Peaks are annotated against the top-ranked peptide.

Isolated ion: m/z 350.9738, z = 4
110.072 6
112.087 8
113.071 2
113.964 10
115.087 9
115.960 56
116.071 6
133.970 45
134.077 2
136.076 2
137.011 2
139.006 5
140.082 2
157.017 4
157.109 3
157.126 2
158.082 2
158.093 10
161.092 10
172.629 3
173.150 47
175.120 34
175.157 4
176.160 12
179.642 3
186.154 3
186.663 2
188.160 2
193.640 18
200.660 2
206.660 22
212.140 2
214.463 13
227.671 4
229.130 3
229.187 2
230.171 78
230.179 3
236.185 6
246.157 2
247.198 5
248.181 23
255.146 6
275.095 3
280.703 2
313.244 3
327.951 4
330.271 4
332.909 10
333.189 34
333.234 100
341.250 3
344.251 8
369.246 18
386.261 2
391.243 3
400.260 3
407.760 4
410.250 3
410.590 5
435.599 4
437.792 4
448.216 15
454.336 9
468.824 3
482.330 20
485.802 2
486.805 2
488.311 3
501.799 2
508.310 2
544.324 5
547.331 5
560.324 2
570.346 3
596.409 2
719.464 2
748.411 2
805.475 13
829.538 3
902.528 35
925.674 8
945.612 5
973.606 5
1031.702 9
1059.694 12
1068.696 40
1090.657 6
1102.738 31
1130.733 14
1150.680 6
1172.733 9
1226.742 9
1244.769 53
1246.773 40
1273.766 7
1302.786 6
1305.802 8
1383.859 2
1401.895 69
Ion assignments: 175.12 y1 +R, 246.16 y2 +A, 333.19 y3 +S, 448.22 y4 +D, 805.48 y5 +K[TMT6plex], 902.53 y6 +P, 508.31 y7++ +I, 193.64 b1++ +[TMT6plex]-R, 596.41 b3 +IP, 1068.70 b5 +K[TMT6plex]D, 157.11 y1-H2O, 158.09 y1-NH3, 229.13 y2-NH3, 482.33 b2-NH3, 468.82 b4-NH3++, 560.32 internal K[TMT6plex]DS, 570.35 internal PK[TMT6plex]D, 112.09 immonium R-NH3, 230.17 whole tag
Candidate: [TMT6plex]-RIPK[TMT6plex]DSAR
How sure: 99%
Other possibilities: none
Mods: a TMT 6/10/11-plex tag on the N-terminus and a TMT 6/10/11-plex tag on K4 | Elemental formula: C55[13C]8H111N17[15N]2O16 | Calculated monoisotopic mass: 1399.8665 Da | Intensity explained: 28% | Cleavages seen: 7 of 7 | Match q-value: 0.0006 | Protein match: Twinfilin-1 (TWF1, Q12792) | Location: 228-235 | Observed mass: 1399.866 Da

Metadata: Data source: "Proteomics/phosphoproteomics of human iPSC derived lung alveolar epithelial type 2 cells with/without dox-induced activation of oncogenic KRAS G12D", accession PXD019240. Species: Homo sapiens. The sample: strain: iPSC line with NKX2-1 GFP and SFTPC tdTomato reporters; material: iPSC-derived alveolar epithelial type 2 cells; genotype: doxycycline-inducible KRAS G12D in AAVS1; extract: whole proteome; tmt mix: doxycycline vs vehicle. Digestion of the proteins employed trypsin. MS used: Q Exactive HF-X. Fragment peaks have been charge-reduced to 1+ wherever their charge could be determined.